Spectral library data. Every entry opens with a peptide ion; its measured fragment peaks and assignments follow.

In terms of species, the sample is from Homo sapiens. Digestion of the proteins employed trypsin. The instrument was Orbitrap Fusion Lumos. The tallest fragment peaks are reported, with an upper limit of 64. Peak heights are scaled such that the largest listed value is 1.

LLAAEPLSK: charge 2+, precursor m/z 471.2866
101.071(0.05)
102.055(0.06) "immonium E"
110.071(0.08)
112.087(0.05)
115.086(0.04)
120.081(0.28)
129.102(0.25) "y1-H2O"
130.065(0.04)
130.086(0.08) "y1-NH3"
136.076(0.16)
143.117(0.04)
144.081(0.04)
147.113(0.15) "y1"
155.081(0.03)
158.092(0.04)
170.061(0.04)
173.128(0.09) "internal LS-CO"
175.119(0.15)
177.103(0.04)
183.149(0.05)
185.127(0.03) "internal LA"
185.166(0.04)
187.144(0.13)
199.180(0.94) "a2"
201.122(0.07) "internal LS"
213.086(0.04)
215.137(0.04)
219.148(0.04)
226.119(0.06)
227.176(0.26) "b2"
234.145(0.10) "y2"
243.133(0.04)
258.143(0.04)
261.159(0.03)
298.178(0.05) "internal PLS"
311.170(0.07)
338.180(0.04)
351.998(0.04)
369.179(0.05) "internal AAEP"
426.271(0.04) "y4-H2O"
444.282(0.64) "y4"
453.344(0.05)
454.266(0.05)
482.279(0.08)
490.289(0.06)
539.169(0.04)
555.313(0.05) "y5-H2O"
558.306(0.04)
569.287(0.05)
573.328(0.04) "y5"
583.314(0.08)
584.306(0.09)
586.395(0.05)
595.369(0.06)
598.284(0.04)
619.328(0.09)
644.361(0.21) "y6"
682.393(0.04)
715.398(1.00) "y7"
726.339(0.10)
740.396(0.06)
742.431(0.10)
828.482(0.15) "y8"
833.452(0.04)
Chance of being right: 0.99

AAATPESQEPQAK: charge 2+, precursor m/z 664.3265
117.664(0.03)
127.710(0.03)
129.102(0.10) "y1-H2O"
141.101(0.03)
143.081(0.18) "b2"
147.112(0.05) "y1"
167.927(0.04)
169.096(0.05)
173.092(0.12) "internal AT"
174.598(0.04)
178.220(0.08)
179.569(0.04)
199.107(0.07) "internal TP"
214.118(0.24) "b3"
226.117(0.08) "internal PQ"
227.100(0.07) "internal PE"
270.143(0.08) "internal ATP"
297.155(0.09) "b4-H2O"
315.166(0.18) "b4"
443.261(0.30) "y4"
498.241(0.06) "y9-H2O++"
507.248(0.34) "y9++"
571.233(0.08) "internal PESQE"
572.316(0.07)
588.054(0.05)
600.795(0.07)
655.317(0.14) "precursor-H2O++"
787.392(0.21) "y7"
867.386(0.06) "b9-H2O"
916.427(0.09) "y8"
1013.488(1.00) "y9"
1114.543(0.06) "y10"
Chance of being right: 0.99